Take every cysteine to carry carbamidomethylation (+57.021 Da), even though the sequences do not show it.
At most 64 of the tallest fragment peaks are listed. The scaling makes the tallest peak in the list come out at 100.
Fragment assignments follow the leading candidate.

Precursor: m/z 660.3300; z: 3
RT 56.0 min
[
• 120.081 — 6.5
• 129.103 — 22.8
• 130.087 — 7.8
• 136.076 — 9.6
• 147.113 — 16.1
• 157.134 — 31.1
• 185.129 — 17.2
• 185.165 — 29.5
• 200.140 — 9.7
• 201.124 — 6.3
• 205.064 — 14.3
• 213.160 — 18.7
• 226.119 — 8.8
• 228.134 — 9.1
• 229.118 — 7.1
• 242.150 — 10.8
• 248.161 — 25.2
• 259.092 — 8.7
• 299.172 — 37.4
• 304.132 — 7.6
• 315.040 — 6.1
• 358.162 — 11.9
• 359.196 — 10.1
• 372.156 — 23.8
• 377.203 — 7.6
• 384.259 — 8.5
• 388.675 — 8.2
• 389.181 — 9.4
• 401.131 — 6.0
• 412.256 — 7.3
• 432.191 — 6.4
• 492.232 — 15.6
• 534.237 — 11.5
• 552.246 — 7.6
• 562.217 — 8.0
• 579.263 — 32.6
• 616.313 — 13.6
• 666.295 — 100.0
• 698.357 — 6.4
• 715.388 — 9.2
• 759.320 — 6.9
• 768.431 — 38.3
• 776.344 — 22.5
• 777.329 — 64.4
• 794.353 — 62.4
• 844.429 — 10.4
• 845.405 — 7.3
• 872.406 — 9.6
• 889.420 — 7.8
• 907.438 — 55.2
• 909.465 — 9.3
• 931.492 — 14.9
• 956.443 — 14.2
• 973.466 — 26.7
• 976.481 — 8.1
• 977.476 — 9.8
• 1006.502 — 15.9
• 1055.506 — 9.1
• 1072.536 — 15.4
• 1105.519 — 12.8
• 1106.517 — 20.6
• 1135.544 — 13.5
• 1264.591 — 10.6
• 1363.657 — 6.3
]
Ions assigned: y(1) +K 147.113, y(2) +T 248.161, y(3) +E 377.203, y(4) +D 492.232, y(5) +S 579.263, y(6) +S 666.295, y(7) +Q 794.353, y(8) +L 907.438, y(9) +V 1006.502, y(10) +E 1135.544, y(11) +E 1264.591, y(12) +V 1363.657, b(2) +AL 185.129, b(3) +N 299.172, b(4) +I 412.256, b(6) +GM[Oxidation] 616.313, b(7) +V 715.388, b(8) +E 844.429, b(9) +E 973.466, b(10) +V 1072.536, y(1)-H2O 129.103, y(1)-NH3 130.087, y(3)-H2O 359.196, y(7)-H2O 776.344, y(7)-NH3 777.329, y(7)-H2O++ 388.675, y(8)-H2O 889.420, b(7)-NH3 698.357, b(9)-CH4SO 909.465, b(9)-NH3 956.443, b(10)-NH3 1055.506, a(2) 157.134, a(4) 384.259, int VL-CO 185.165, int LN-CO 200.140, int VE-CO 201.124, int GM[Oxidation] 205.064, int VL 213.160, int LN 228.134, int VE 229.118, int LQ 242.150, int EE 259.092, int GM[Oxidation]V 304.132, int VEE 358.162, int NIGM[Oxidation] 432.191
Call: ALNIGM[Oxidation]VEEVLQSSDETK
P(correct): 99%
PTMs: oxidation on M6 | Protein match: Ethylmalonyl-CoA decarboxylase (ECHDC1, Q9NTX5) | Protein's organism: Homo sapiens | Neutral mass: 1977.968 Da | Order not fixed by the main ion series: A1-L2, G5-M6

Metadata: The analysed material came from Homo sapiens. Fragmentation used: HCD.